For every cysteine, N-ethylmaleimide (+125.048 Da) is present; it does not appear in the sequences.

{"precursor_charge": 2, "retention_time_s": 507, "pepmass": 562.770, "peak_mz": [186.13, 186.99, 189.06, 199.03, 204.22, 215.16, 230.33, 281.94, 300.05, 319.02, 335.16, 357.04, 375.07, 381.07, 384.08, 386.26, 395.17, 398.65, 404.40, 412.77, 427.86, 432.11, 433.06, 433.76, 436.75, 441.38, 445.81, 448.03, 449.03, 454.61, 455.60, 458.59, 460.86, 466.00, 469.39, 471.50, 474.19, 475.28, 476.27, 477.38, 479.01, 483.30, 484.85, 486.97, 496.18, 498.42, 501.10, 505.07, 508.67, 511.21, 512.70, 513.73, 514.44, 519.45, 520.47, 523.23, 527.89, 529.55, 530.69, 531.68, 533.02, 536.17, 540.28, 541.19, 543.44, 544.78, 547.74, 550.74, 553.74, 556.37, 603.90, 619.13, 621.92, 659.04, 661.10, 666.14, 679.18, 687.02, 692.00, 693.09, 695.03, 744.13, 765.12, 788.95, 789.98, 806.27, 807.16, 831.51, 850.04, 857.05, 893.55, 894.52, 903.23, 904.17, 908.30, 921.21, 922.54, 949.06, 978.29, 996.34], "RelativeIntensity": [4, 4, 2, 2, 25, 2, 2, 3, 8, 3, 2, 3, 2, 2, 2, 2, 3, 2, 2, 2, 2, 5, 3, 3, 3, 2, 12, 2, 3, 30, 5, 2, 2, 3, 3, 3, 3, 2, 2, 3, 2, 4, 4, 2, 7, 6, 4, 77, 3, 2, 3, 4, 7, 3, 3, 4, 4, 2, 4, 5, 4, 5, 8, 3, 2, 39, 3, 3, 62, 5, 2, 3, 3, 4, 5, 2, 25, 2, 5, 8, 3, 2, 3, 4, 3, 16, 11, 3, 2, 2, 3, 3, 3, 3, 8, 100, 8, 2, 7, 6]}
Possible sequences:
#1 DTTQGRFDGK 99%
Modified residues: none
Monoisotopic mass: 1123.5258 Da
Precursor neutral mass: 1123.525 Da
Peak annotations: y2-NH3 at 186.99, y2 at 204.22, b3-H2O at 300.05, y3 at 319.02, y8-H2O^2 at 445.81, y4-H2O at 448.03, y4-NH3 at 449.03, y8^2 at 454.61, y4 at 466.00, y9^2 at 505.07, parent-H2O^2 at 553.74, y6 at 679.18, b7 at 806.27, b8-H2O at 903.23, y8 at 908.30, b8 at 921.21, b9 at 978.29

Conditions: Protein digestion was performed with trypsin. Acquisition: CID on Orbitrap Fusion Lumos. Low-resolution MS/MS; allow 0.5 m/z on fragment masses.